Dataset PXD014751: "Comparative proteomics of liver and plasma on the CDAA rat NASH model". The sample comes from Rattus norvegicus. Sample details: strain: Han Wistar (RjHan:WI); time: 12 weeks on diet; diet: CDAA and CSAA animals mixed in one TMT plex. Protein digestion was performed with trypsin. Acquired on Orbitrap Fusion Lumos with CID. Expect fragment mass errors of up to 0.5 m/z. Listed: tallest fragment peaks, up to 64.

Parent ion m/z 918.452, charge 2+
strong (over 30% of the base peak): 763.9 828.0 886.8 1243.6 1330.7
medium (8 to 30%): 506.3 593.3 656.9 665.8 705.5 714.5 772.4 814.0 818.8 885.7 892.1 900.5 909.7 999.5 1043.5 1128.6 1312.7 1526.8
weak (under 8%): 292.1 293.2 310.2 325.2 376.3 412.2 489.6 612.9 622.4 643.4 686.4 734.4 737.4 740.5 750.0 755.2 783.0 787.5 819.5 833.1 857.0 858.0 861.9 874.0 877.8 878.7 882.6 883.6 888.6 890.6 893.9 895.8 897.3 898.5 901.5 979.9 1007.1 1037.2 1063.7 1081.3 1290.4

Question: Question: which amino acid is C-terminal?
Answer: Y (tyrosine).

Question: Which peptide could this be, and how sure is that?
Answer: (+229.16)-YLHENLEDSPVQY (very strong, 99%)

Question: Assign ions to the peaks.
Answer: 292.1: y_2-H2O+, 310.2: y_2+, 506.3: y_4+ or b_2+, 593.3: y_5+, 643.4: b_3+, 656.9: y_11-H2O++ or b_9-H2O++, 665.8: y_11++ or b_9++, 705.5: b_10-H2O++, 714.5: b_10++, 763.9: b_11++, 772.4: b_4+, 828.0: b_12++, 909.7: parent-H2O++, 999.5: b_6+, 1128.6: b_7+, 1243.6: b_8+, 1312.7: b_9-H2O+, 1330.7: y_11+ or b_9+, 1526.8: b_11+

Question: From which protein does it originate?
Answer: Saccharopine dehydrogenase-like oxidoreductase (Sccpdh, Q6AY30), residues 262 to 274.